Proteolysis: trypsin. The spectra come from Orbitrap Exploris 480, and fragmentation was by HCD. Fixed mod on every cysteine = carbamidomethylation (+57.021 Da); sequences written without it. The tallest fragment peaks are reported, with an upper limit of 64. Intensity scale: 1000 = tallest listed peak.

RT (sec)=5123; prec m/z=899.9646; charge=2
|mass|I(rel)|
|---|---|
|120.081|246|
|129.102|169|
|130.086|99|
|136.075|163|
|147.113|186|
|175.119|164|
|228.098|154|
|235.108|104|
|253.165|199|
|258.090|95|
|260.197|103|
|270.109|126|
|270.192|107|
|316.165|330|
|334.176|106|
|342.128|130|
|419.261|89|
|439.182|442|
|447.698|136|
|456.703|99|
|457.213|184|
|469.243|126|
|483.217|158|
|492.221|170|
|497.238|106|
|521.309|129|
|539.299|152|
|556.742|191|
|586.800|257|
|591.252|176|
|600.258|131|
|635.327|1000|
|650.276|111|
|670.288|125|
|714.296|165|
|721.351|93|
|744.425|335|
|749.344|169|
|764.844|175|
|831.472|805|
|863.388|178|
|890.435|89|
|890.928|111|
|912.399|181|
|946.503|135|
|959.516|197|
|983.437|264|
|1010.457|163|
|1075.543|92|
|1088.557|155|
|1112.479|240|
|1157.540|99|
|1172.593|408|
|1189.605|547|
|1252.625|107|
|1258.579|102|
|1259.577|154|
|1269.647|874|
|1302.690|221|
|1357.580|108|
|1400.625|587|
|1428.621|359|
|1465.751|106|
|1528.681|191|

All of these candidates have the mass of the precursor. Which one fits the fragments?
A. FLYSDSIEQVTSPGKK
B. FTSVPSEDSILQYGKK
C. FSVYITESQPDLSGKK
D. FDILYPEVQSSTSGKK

FSVYITESQPDLSGKK, labeled C. Looking at matched b and y ions, we get 1 for A, 2 for B, 11 for C and 2 for D.

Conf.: secure, 99%
Peak labels: imm F = 120.081, y1-H2O = 129.102, y1-NH3 = 130.086, imm Y = 136.075, y1 = 147.113, b2 = 235.108, b3-H2O = 316.165, b3 = 334.176, y4 = 419.261, a4 = 469.243, b4 = 497.238, y7 = 744.425, y9 = 959.516, y10 = 1088.557, y11 = 1189.605, y12 = 1302.690, y13 = 1465.751
Likely also present: AGDGRPCPTAESASAPPEDPNVNFLK (3+, m/z 899.76): y2 = 260.197, b5 = 457.213, y4 = 521.309, b7 = 714.296, y7 = 831.472, b9 = 912.399, y8 = 946.503, b10 = 983.437, y9 = 1075.543, b11 = 1112.479, y10 = 1172.593, y11 = 1269.647, b14 = 1357.580, b15 = 1428.621